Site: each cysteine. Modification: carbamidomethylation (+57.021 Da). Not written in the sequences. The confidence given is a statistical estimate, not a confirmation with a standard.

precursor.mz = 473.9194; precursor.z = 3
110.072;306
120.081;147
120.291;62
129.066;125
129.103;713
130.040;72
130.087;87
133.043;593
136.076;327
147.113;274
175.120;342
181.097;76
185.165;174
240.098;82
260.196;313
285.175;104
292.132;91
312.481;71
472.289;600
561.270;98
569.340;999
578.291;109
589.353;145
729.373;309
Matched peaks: 133.04 is immonium C(cam), 136.08 is immonium Y, 175.12 is y1+, 285.18 is y5++, 292.13 is YQ internal, 472.29 is y4+, 561.27 is b5-NH3+, 569.34 is y5+, 578.29 is b5+, 729.37 is y6+
Proposed sequence: TKYQGICPPVTR
Reliability: good
Molecular formula: C62H102N18O18S | Monoisotopic mass: 1418.7340 Da | Precursor error: +1.7 ppm | Explained intensity: 57% | Bonds covered: 5 of 11 | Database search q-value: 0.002 | Observed mass: 1418.736 Da | Order taken from the database: T1-G5, P9-T11

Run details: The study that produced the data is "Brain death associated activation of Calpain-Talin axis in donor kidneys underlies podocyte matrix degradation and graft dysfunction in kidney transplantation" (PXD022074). Material from Homo sapiens was analysed. The sample: run type: fraction series; material: kidney cortex biopsy, pooled; fraction: gel slice 05. Peptides were produced with trypsin as the protease. The peptides were measured on Q Exactive HF.